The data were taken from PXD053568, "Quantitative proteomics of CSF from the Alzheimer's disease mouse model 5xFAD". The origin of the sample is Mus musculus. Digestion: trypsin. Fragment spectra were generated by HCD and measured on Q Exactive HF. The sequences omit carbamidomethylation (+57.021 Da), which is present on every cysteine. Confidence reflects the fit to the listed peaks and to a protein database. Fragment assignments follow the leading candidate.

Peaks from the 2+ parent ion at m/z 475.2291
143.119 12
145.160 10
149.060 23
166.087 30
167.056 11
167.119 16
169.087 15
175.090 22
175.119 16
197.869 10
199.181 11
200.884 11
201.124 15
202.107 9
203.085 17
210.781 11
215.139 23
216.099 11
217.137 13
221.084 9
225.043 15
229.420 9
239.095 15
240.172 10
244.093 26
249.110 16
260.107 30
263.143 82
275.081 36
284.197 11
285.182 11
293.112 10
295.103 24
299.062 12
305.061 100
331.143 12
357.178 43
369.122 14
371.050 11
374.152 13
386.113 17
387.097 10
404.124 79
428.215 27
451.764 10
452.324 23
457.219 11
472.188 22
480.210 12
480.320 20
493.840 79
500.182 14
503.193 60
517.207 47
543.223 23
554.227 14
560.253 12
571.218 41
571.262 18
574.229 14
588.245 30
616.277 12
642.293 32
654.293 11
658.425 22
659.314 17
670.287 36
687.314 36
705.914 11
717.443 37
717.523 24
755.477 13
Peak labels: 263.14 = y2 | 260.11 = b2 | 374.15 = b3 | 503.19 = b4 | 616.28 = b5 | 687.31 = b6 | 670.29 = b6-NH3
Suggested sequence: VCNELAML (confidence 0.95)
Chemical formula: C39H68N10O13S2
Monoisotopic mass: 948.4409 Da
Error: +2.9 ppm
Protein match: Vitamin D-binding protein (Gc, P21614)
Location: 28-35
Protein's organism: Mus musculus
Measured neutral mass: 948.444 Da